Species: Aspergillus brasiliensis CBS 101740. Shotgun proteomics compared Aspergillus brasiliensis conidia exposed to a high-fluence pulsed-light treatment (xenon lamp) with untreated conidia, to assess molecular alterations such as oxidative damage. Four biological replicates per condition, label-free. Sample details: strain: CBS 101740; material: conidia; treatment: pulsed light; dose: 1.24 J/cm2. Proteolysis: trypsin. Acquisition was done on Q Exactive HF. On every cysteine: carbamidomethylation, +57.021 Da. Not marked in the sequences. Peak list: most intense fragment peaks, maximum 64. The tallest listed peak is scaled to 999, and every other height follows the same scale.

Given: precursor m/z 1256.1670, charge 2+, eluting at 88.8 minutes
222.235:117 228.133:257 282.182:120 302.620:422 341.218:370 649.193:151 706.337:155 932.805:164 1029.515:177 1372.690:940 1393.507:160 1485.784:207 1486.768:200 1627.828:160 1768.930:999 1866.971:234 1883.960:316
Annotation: [(706.337, "y6"), (1372.690, "y12"), (1485.784, "y13"), (1768.930, "y16"), (1883.960, "y17"), (228.133, "b2"), (341.218, "b3"), (1029.515, "y9-H2O")]
Putative peptide: NLLSTVDPSVIPIDELVSEVESR - 0.90
Precursor error: +3.1 ppm; Explained intensity: 66%; Backbone bonds with an ion: 7 of 22; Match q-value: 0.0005; Protein: Clathrin heavy chain (ASPBRDRAFT_75887, A0A1L9UI58); Organism: Aspergillus brasiliensis; Residues the ladder does not order: N1-L2, S4-V6, P8-V10, P12-V17, S18-R23